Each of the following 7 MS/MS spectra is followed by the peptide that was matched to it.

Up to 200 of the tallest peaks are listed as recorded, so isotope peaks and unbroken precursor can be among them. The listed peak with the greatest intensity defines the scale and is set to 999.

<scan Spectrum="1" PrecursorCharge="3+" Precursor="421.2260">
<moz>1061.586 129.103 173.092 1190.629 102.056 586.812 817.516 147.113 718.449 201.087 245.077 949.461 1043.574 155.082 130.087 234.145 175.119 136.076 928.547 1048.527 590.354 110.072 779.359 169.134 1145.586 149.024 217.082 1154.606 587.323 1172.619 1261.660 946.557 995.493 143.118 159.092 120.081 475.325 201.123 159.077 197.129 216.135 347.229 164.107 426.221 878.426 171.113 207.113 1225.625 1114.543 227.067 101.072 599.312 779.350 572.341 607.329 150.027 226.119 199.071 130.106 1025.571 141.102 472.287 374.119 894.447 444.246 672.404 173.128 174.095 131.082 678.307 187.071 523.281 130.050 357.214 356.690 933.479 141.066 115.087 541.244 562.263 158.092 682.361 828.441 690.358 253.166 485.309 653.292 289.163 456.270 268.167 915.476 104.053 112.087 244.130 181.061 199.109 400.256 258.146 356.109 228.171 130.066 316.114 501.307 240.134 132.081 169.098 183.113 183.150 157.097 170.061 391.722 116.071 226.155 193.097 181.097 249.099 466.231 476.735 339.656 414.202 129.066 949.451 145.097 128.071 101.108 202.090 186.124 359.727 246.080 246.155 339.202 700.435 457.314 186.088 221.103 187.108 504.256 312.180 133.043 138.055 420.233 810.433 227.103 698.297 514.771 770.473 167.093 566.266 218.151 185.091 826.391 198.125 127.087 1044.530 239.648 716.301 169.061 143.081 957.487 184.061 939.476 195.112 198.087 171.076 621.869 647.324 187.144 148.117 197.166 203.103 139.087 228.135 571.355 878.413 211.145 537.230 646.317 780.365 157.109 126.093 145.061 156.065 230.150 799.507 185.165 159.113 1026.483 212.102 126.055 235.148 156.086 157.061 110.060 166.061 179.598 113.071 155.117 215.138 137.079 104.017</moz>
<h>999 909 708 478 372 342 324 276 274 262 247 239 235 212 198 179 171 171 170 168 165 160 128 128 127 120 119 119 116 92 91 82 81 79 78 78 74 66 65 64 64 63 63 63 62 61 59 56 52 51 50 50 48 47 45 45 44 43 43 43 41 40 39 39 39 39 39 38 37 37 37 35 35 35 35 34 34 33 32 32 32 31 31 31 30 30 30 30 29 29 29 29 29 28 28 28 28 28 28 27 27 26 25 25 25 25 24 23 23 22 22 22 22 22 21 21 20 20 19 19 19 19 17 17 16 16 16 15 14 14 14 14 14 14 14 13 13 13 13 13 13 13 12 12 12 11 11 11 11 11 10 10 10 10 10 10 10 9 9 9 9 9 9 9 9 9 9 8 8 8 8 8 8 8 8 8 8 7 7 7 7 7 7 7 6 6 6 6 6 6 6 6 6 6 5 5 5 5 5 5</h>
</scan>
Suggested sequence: AEDEVKDKLSK (0.99)
Calculated mass: 1260.6561 Da
Intensity explained: 59%
Fragment matches:
- 101.11: Imm-K
- 102.06: Imm-E
- 129.10: y1-H2O
- 130.09: y1-NH3
- 147.11: y1
- 148.12: y1 isotope
- 173.09: a2
- 173.13: internal-LS-CO
- 174.10: a2 isotope
- 183.11: internal-LS-H2O
- 201.09: b2
- 201.12: internal-LS
- 202.09: b2 isotope
- 216.14: y2-H2O
- 217.08: internal-ED-CO
- 227.07: internal-ED-H2O
- 228.17: internal-VK
- 234.15: y2
- 235.15: y2 isotope
- 244.13: internal-KD
- 245.08: internal-ED
- 246.08: internal-ED isotope
- 316.11: b3
- 339.20: internal-EVK-H2O
- 347.23: y3
- 356.11: internal-EDE-H2O
- 357.21: internal-EVK
- 359.73: y6 2+
- 374.12: internal-EDE
- 400.26: y7-H2O 2+
- 444.25: internal-DKLS
- 457.31: y4-H2O
- 475.33: y4
- 485.31: internal-KDKL
- 514.77: b9 2+
- 572.34: y5-H2O
- 586.81: y10-H2O 2+
- 590.35: y5
- 700.44: y6-H2O
- 718.45: y6
- 799.51: y7-H2O
- 817.52: y7
- 928.55: y8-H2O
- 946.56: y8
- 1043.57: y9-H2O
- 1061.59: y9
- 1172.62: y10-H2O
- 1190.63: y10
- 1261.66: p

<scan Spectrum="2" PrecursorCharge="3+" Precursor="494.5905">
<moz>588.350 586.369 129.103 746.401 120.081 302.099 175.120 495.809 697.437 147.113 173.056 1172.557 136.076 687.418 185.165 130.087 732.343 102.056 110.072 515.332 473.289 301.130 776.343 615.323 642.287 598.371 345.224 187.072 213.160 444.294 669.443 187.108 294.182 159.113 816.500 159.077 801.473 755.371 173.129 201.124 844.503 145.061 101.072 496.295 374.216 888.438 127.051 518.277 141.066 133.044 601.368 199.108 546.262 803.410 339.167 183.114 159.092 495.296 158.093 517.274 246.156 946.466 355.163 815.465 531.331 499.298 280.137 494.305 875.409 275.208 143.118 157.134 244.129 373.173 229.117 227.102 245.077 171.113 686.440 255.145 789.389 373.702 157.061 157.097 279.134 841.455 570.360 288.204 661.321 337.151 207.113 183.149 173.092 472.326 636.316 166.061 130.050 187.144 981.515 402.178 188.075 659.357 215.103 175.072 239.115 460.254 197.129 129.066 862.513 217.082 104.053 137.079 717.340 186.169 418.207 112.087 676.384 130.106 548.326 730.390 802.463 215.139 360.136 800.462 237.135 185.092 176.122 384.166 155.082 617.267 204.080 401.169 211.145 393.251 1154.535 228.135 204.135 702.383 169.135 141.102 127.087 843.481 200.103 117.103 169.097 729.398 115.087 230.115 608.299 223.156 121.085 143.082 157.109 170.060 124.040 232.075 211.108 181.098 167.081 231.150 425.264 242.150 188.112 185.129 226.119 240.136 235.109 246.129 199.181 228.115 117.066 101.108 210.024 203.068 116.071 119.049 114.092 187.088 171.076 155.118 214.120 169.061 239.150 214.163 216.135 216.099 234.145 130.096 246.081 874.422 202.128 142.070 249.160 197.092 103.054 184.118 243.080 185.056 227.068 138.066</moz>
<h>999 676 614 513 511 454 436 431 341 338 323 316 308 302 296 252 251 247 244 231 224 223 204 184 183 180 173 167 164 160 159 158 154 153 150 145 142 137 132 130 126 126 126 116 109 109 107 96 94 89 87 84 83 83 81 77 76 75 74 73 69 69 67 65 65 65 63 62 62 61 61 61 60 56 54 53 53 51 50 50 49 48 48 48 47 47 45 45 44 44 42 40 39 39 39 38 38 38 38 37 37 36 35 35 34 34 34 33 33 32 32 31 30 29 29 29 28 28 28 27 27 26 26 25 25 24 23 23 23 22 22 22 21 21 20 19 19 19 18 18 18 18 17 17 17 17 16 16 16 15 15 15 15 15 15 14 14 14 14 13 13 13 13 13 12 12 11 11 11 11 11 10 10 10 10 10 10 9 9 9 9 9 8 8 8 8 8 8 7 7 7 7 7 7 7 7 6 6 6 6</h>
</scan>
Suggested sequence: YHTVSFAQC(+57.02)IKK (0.90)
Calculated mass: 1480.7497 Da
Intensity explained: 19%
Fragment matches:
- 101.07: Imm-Q
- 101.11: Imm-K
- 110.07: Imm-H
- 120.08: Imm-F
- 121.09: Imm-F isotope
- 129.10: y1-H2O
- 130.09: y1-NH3
- 133.04: Imm-C(cam)
- 136.08: Imm-Y
- 137.08: Imm-Y isotope
- 147.11: y1
- 275.21: y2
- 301.13: b2
- 374.22: y6 2+
- 384.17: b3-H2O
- 402.18: b3
- 548.33: y4
- 659.36: y5-NH3
- 676.38: y5
- 717.34: b6-H2O
- 730.39: y6-NH3
- 981.52: y8

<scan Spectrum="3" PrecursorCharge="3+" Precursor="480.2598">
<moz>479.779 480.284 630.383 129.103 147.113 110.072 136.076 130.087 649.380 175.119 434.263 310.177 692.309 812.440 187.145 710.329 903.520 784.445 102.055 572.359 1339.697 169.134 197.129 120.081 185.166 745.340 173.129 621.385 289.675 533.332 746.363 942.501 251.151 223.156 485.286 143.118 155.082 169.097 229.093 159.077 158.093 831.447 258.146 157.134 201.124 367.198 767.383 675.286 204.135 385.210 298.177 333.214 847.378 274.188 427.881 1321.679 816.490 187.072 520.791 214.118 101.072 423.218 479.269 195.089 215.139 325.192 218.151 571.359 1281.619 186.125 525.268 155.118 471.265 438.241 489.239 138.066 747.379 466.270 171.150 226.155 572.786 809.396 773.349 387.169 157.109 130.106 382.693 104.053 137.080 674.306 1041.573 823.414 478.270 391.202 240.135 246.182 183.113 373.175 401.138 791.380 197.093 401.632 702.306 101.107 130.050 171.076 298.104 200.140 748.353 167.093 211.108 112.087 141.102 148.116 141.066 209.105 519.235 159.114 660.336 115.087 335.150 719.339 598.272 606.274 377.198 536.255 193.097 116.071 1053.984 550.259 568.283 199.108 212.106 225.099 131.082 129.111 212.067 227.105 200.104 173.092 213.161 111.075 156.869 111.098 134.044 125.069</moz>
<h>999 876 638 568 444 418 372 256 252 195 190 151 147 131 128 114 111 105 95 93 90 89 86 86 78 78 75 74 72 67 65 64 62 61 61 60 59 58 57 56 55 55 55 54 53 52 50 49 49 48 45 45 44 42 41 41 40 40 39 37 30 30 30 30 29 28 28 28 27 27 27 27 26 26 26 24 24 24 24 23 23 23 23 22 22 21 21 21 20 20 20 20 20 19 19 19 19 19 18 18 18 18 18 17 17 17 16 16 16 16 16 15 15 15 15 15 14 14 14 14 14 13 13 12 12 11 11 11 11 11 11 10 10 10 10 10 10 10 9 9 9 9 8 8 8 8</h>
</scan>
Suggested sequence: VNNAHSSVPVTSVK (0.99)
Calculated mass: 1437.7576 Da
Intensity explained: 35%
Fragment matches:
- 101.11: Imm-K
- 110.07: Imm-H
- 111.08: Imm-H isotope
- 129.10: y1-H2O
- 130.09: y1-NH3
- 147.11: y1
- 148.12: y1 isotope
- 186.13: a2
- 197.09: b2-NH3
- 214.12: b2
- 246.18: y2
- 298.18: internal-PVT
- 333.21: y3
- 385.21: internal-PVTS
- 434.26: y4
- 519.24: b5-NH3
- 520.79: y10 2+
- 533.33: y5
- 536.26: b5
- 606.27: b6-NH3
- 630.38: y6
- 692.31: b7-H2O
- 710.33: b7
- 791.38: b8-H2O
- 809.40: b8
- 816.49: y8
- 903.52: y9
- 1321.68: y13-H2O
- 1339.70: y13

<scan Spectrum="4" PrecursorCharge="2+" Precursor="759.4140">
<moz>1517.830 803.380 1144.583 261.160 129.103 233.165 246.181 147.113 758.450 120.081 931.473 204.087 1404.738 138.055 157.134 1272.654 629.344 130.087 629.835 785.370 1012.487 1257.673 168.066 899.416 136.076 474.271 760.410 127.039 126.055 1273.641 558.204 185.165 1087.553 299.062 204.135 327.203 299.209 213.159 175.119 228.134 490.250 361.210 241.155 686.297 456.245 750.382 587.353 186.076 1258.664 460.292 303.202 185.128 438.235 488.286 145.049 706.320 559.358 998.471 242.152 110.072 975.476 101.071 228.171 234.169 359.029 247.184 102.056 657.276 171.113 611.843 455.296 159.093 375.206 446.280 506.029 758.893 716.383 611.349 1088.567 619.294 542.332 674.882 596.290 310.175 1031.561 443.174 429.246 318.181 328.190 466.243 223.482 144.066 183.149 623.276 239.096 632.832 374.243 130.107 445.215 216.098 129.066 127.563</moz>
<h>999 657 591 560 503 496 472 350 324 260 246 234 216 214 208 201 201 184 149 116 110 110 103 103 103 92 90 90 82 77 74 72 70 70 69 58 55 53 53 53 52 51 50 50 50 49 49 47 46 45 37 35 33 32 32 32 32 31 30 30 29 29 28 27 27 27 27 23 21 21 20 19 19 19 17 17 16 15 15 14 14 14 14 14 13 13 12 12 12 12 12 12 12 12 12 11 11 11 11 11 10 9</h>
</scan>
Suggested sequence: LFLGGVKPSEEDVK (0.99)
Calculated mass: 1516.8137 Da
Intensity explained: 67%
Fragment matches:
- 102.06: Imm-E
- 120.08: Imm-F
- 129.10: y1-H2O
- 130.09: y1-NH3
- 130.11: y1-H2O isotope
- 147.11: y1
- 171.11: internal-LG
- 228.13: internal-LGG
- 228.17: y2-H2O
- 233.17: a2
- 234.17: a2 isotope
- 246.18: y2
- 247.18: y2 isotope
- 261.16: b2
- 318.18: internal-FLG
- 327.20: internal-LGGV
- 361.21: y3
- 374.24: b3
- 460.29: a5
- 466.24: y8 2+
- 488.29: b5
- 490.25: y4
- 558.20: internal-PSEED
- 559.36: a6
- 587.35: b6
- 619.29: y5
- 629.34: y12 2+
- 657.28: internal-PSEEDV
- 706.32: y6
- 785.37: y7-H2O
- 803.38: y7
- 931.47: y8
- 1087.55: y10
- 1144.58: y11
- 1257.67: y12
- 1272.65: b12
- 1404.74: y13
- 1517.83: p

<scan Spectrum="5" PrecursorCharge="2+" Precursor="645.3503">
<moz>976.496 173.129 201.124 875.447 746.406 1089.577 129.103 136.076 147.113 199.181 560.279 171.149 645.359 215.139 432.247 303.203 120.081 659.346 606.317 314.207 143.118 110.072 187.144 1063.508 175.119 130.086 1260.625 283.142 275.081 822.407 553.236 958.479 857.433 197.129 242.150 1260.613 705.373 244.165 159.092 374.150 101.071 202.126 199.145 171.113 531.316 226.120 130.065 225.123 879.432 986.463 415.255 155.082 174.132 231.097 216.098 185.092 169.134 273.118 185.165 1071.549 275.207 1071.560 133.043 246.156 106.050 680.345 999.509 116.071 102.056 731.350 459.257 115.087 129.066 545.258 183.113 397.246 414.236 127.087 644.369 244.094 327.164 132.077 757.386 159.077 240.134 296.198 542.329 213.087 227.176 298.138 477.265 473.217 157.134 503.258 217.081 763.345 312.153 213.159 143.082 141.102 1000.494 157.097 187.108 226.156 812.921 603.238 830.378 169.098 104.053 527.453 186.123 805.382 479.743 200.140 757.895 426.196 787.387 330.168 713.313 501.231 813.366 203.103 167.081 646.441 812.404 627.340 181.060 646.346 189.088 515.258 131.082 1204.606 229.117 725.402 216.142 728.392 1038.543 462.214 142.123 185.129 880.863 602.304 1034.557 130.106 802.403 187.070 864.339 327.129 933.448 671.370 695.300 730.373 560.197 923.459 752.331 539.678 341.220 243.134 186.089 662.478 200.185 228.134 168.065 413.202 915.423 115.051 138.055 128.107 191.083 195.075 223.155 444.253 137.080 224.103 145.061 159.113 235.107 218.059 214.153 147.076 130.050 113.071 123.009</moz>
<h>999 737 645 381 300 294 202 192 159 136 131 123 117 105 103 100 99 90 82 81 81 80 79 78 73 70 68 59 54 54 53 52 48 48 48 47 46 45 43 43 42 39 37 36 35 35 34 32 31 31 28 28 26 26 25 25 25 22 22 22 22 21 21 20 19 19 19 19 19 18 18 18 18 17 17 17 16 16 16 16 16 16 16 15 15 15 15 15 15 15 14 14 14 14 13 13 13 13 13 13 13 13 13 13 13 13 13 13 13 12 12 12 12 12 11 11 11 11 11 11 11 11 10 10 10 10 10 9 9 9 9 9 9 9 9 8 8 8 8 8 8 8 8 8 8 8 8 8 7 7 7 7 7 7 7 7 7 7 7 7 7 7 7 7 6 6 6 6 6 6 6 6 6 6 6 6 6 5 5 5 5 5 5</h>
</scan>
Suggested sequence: SLITETNVEGVK (0.99)
Calculated mass: 1288.6874 Da
Intensity explained: 60%
Fragment matches:
- 102.06: Imm-E
- 129.10: y1-H2O
- 130.09: y1-NH3
- 147.11: y1
- 157.10: internal-GV
- 159.08: internal-EG-CO
- 173.13: a2
- 174.13: a2 isotope
- 183.11: b2-H2O
- 187.07: internal-EG
- 187.14: internal-IT-CO
- 197.13: internal-IT-H2O
- 199.18: internal-LI-CO
- 200.19: internal-LI-CO isotope
- 201.12: b2
- 202.13: b2 isotope
- 203.10: internal-TE-CO
- 213.09: internal-TE-H2O
- 215.14: internal-IT
- 216.10: internal-TN
- 216.14: internal-IT isotope
- 227.18: internal-LI
- 229.12: internal-VE
- 231.10: internal-TE
- 296.20: b3-H2O
- 303.20: y3
- 314.21: b3
- 397.25: b4-H2O
- 414.24: y4-H2O
- 415.26: b4
- 432.25: y4
- 479.74: y9-H2O 2+
- 531.32: y5
- 627.34: b6-H2O
- 728.39: y7-H2O
- 746.41: y7
- 857.43: y8-H2O
- 875.45: y8
- 958.48: y9-H2O
- 976.50: y9
- 1071.56: y10-H2O
- 1089.58: y10

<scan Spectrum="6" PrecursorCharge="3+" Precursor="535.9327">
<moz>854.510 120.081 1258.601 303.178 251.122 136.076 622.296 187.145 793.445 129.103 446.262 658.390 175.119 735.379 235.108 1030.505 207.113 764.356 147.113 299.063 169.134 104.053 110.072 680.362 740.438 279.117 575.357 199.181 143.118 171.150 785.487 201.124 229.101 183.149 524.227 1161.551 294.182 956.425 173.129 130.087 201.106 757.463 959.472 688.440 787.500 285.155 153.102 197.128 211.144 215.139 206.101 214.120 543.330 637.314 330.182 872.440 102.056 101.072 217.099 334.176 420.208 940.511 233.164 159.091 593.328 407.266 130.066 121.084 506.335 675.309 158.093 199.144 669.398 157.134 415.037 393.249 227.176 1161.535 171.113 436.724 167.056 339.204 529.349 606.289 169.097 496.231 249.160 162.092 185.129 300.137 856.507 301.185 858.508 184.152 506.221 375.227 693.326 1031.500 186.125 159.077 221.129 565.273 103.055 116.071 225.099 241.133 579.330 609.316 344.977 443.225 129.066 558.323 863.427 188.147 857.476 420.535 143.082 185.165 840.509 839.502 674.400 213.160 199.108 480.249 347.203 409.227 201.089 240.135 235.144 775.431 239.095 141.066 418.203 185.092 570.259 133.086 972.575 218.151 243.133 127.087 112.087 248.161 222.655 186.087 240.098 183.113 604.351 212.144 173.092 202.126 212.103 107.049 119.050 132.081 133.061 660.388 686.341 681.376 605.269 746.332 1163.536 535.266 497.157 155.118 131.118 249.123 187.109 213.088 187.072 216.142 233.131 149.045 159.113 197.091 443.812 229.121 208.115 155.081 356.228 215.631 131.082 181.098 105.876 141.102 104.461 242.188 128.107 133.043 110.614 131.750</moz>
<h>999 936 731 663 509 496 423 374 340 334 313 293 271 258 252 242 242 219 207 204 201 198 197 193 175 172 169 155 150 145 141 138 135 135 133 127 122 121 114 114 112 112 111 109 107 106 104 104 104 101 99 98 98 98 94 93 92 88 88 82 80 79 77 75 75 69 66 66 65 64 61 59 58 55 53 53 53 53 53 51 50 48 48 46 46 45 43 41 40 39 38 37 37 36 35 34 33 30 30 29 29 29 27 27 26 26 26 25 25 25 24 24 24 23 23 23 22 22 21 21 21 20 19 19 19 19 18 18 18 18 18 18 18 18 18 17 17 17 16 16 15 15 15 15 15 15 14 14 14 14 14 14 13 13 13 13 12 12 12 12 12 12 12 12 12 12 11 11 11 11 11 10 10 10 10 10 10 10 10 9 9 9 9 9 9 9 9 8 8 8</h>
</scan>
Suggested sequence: FSIPMASHIGFDQR (0.99)
Calculated mass: 1604.7769 Da
Intensity explained: 34%
Fragment matches:
- 101.07: Imm-Q
- 104.05: Imm-M
- 110.07: Imm-H
- 112.09: Imm-R-NH3
- 120.08: Imm-F
- 121.08: Imm-F isotope
- 158.09: y1-NH3
- 175.12: y1
- 207.11: a2
- 208.12: a2 isotope
- 217.10: b2-H2O
- 235.11: b2
- 300.14: internal-PMA
- 303.18: y2
- 330.18: b3-H2O
- 418.20: y3
- 420.21: y11 3+
- 436.72: y7 2+
- 524.23: internal-PMASH
- 565.27: y4
- 605.27: y5-NH3
- 622.30: y5
- 637.31: internal-PMASHI
- 686.34: y12 2+
- 735.38: y6
- 872.44: y7
- 959.47: y8
- 1030.51: y9
- 1031.50: y9 isotope
- 1161.55: y10
- 1258.60: y11

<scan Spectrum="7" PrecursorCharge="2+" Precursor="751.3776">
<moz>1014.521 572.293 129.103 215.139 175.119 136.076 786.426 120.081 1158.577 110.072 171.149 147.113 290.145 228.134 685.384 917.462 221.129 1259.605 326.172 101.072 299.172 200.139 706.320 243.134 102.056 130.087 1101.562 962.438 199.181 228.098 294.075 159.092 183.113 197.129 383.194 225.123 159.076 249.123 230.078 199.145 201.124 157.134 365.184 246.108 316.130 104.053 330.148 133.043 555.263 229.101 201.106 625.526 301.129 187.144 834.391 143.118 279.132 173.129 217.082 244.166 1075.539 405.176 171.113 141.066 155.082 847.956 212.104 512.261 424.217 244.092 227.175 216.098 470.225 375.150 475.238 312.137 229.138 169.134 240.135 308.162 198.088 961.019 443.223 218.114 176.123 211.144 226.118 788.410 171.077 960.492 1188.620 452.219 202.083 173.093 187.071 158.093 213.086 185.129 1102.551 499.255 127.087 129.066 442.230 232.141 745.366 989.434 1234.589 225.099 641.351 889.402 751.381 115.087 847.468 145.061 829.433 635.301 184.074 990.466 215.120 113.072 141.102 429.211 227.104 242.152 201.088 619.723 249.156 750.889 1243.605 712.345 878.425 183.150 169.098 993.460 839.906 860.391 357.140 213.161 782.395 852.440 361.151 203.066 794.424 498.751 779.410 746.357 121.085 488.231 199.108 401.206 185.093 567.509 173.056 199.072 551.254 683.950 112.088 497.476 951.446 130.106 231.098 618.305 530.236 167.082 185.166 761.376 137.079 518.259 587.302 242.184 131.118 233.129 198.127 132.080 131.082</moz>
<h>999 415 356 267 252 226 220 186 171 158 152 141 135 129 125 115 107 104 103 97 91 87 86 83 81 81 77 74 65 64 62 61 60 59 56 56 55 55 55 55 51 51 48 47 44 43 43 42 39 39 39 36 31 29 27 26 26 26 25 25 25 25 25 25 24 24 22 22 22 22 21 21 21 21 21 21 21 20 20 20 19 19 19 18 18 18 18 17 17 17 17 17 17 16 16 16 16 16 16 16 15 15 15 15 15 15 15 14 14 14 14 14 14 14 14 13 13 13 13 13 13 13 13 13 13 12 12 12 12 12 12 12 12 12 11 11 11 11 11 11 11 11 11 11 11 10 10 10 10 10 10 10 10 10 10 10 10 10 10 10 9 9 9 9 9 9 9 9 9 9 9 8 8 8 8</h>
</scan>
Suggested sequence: ELTGSPMTLPNWR (0.99)
Calculated mass: 1500.7395 Da
Intensity explained: 47%
Fragment matches:
- 102.06: a1
- 104.05: Imm-M
- 112.09: Imm-R-NH3
- 131.08: internal-TG-CO
- 141.07: internal-TG-H2O
- 145.06: internal-GS
- 158.09: y1-NH3
- 159.08: internal-TG
- 159.09: Imm-W
- 167.08: internal-SP-H2O
- 175.12: y1
- 176.12: y1 isotope
- 183.15: internal-LP-CO
- 185.09: internal-SP
- 201.11: internal-PM-CO
- 211.14: internal-LP
- 212.10: internal-PN
- 215.14: a2
- 225.12: b2-H2O
- 228.10: internal-TGS-H2O
- 229.10: internal-PM
- 243.13: b2
- 246.11: internal-TGS
- 301.13: internal-NW
- 312.14: internal-PMT-H2O
- 326.17: b3-H2O
- 330.15: internal-PMT
- 383.19: b4-H2O
- 401.21: b4
- 470.23: b5-H2O
- 475.24: y3
- 488.23: b5
- 498.75: y8-H2O 2+
- 499.26: y8-NH3 2+
- 555.26: y4-NH3
- 572.29: y4
- 685.38: y5
- 751.38: p 2+
- 786.43: y6
- 917.46: y7
- 1014.52: y8
- 1101.56: y9
- 1158.58: y10
- 1259.61: y11

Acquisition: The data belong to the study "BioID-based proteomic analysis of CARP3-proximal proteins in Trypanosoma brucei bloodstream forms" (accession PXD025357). Sample from Trypanosoma brucei. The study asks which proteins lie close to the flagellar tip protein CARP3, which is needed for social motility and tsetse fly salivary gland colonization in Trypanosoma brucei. enzyme=trypsin. Tandem mass spectra were obtained on Q Exactive. Fragment peaks have been charge-reduced to 1+ wherever their charge could be determined.